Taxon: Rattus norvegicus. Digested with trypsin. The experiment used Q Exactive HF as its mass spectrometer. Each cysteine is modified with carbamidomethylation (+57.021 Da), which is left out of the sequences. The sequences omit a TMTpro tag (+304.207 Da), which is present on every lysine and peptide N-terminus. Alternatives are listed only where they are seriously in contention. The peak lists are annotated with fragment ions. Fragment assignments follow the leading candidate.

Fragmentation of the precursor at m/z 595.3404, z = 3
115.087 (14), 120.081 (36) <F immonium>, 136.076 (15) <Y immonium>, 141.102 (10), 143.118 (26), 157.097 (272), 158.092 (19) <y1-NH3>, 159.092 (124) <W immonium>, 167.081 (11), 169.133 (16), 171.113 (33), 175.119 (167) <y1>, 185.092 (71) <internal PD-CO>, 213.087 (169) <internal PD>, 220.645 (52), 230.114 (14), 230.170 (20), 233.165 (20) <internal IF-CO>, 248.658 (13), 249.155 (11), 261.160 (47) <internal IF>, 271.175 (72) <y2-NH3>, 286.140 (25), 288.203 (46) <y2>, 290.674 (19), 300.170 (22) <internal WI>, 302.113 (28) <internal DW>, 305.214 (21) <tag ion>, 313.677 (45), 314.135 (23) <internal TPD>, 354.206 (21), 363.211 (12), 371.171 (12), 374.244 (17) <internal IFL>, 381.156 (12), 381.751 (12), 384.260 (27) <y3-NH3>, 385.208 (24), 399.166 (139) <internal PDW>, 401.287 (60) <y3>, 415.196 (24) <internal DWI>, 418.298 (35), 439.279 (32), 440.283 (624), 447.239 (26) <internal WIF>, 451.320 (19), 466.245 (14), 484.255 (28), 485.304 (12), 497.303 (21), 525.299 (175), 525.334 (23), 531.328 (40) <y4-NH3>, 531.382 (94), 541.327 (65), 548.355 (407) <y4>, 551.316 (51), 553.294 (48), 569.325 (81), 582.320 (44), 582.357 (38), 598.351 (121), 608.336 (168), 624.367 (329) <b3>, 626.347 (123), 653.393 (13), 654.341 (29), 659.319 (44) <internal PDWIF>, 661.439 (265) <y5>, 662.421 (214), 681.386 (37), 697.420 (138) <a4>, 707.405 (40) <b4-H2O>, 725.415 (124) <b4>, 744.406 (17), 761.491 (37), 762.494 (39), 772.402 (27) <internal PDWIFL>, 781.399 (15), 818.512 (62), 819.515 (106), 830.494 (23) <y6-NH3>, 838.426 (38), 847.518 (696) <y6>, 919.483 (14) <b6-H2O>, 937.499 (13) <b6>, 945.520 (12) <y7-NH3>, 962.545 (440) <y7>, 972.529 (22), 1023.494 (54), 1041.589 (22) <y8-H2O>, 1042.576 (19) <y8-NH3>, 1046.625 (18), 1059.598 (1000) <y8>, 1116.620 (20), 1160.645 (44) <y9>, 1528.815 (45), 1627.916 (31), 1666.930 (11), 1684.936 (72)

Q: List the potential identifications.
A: VGYTPDWIFLLR
Certainty: 0.99

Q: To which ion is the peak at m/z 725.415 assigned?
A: The signal at m/z 725.415 corresponds to b4, namely the first 4 residues (VGYT), charge 1+.

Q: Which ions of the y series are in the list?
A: y1, y2, y3, y4, y5, y6, y7, y8 and y9.